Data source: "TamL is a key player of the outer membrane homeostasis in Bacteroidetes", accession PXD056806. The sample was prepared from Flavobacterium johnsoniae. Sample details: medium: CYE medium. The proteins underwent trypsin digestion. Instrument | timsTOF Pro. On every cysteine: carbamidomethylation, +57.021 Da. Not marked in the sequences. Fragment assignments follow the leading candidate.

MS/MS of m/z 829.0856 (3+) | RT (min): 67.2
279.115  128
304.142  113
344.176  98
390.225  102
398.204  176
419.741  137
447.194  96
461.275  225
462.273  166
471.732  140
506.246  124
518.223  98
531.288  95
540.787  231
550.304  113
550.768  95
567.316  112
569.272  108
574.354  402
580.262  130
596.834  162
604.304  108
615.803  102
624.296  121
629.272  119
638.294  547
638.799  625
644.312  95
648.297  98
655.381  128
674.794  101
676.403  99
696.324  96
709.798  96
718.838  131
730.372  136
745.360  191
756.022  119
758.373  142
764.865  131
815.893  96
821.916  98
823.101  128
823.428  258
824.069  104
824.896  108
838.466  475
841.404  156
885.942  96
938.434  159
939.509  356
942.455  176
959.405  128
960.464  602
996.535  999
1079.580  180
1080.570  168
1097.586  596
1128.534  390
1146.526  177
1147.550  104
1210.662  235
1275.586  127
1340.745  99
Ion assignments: {"461.275": "y5", "574.354": "y6", "838.466": "y8", "419.741": "y8^2", "939.509": "y9", "996.535": "y10", "1097.586": "y11", "1210.662": "y12", "758.373": "b7", "960.464": "b9", "1146.526": "b10", "1275.586": "b11", "638.294": "b11^2", "745.360": "b13^2", "1079.580": "y11-18", "1080.570": "y11-17", "540.787": "y11-17^2", "596.834": "y12-18^2", "398.204": "b4-18", "841.404": "b8-18", "942.455": "b9-18", "471.732": "b9-18^2", "1128.534": "b10-18", "764.865": "b14-18^2", "815.893": "b15-17^2", "730.372": "a7", "518.223": "ETTW internal", "638.799": "b11^2 13C"}
Best hit: SAEKVNETTWELTGTYTIAGVSK (good)
Elemental formula: C109H173N27O39; Monoisotopic mass: 2484.2384 Da; Error: -1.4 ppm; Explained intensity: 66%; Bond coverage: 10 of 22; From protein: YceI-like domain-containing protein (SAMN05444388_101123, A0A1M5FVS6)